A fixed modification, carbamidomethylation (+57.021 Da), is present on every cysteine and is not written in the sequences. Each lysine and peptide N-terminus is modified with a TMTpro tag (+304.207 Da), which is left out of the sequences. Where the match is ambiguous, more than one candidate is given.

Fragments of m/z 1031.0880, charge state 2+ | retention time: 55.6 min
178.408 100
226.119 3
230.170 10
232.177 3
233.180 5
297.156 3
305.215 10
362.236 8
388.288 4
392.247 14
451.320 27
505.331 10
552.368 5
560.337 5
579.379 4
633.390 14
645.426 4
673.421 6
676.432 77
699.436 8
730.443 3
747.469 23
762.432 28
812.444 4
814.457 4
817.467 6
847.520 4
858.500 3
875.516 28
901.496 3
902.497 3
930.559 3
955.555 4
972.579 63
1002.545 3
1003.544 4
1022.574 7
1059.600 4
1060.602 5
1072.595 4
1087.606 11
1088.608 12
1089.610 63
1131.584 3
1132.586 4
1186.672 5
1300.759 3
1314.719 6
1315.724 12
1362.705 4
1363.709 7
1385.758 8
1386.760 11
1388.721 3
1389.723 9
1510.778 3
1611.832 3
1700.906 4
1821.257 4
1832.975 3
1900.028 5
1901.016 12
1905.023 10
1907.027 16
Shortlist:
1) SLQELVDPQAPQK (prob. 90%)
Chemical formula: C79[13C]14H155N19[15N]4O28; Monoisotopic mass: 2060.1763 Da; Matched intensity: 59%; Bond coverage: 12 of 12; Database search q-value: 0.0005; Source protein: tRNA (guanine-N(7)-)-methyltransferase non-catalytic subunit WDR4 (WDR4, P57081); Residues: 231-243; Neutral mass: 2060.161 Da; Cleavage: one end was not made by the enzyme; Residues the ladder does not order: none
Peak annotations:
ion	m/z
y1	451.320
y2	579.379
y3	676.432
y4	747.469
y6	972.579
y7	1087.606
b1	392.247
b2	505.331
b3	633.390
b4	762.432
b5	875.516
b7	1089.610
b8	1186.672
b9	1314.719
b10	1385.758
y4-NH3	730.443
y6-NH3	955.555
a5	847.520
p-NH3++	1022.574
internal PQ	226.119
internal PQA	297.156
intact tag	305.215
y7 13C	1088.608
b10 13C	1386.760

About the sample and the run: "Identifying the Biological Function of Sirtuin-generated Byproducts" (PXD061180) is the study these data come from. Organism(s): Homo sapiens. Experimental condition: strain: HCT116; material: cell lysate; extract: soluble fraction after 48-58 °C heat gradient; multiplexed treatments: water control, O-acetyl-ADP-ribose, ADP-ribose, nicotinamide, NAD, AMP (1 mM each). The enzyme used for digestion was trypsin. MS2 spectra: HCD, acquired on Orbitrap Fusion Lumos.